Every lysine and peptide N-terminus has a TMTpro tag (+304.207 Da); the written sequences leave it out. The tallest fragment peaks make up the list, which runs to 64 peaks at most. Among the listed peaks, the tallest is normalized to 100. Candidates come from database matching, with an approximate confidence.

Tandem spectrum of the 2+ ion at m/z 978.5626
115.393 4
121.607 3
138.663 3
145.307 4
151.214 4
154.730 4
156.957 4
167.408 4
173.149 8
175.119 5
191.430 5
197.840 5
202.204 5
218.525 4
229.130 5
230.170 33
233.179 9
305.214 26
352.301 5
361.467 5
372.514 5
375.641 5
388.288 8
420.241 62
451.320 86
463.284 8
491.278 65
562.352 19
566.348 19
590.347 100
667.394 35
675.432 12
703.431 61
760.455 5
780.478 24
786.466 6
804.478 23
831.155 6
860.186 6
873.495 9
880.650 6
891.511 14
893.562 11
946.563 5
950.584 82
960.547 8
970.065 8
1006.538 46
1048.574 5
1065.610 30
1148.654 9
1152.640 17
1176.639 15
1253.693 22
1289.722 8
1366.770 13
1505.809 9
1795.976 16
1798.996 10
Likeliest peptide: DAVITSN[Deamidated]GLLTDK
Match confidence: 99%
Mods: deamidation on N7 | Calculated monoisotopic mass: 1955.1072 Da | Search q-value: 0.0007 | Species: Mus musculus
Fragment annotation:
451.320 y1
566.348 y2
667.394 y3
780.478 y4
893.562 y5
950.584 y6
1065.610 y7
1152.640 y8
1253.693 y9
1366.770 y10
420.241 b1
491.278 b2
590.347 b3
703.431 b4
804.478 b5
891.511 b6
1006.538 b7
1176.639 b9
1289.722 b10
1505.809 b12
786.466 b5-H2O
873.495 b6-H2O
463.284 a2
562.352 a3
675.432 a4
1148.654 a9
305.214 whole tag

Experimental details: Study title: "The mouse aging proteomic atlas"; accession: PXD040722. The sample was sourced from Mus musculus. Digestion was done with trypsin. These spectra were measured on Orbitrap Fusion Lumos.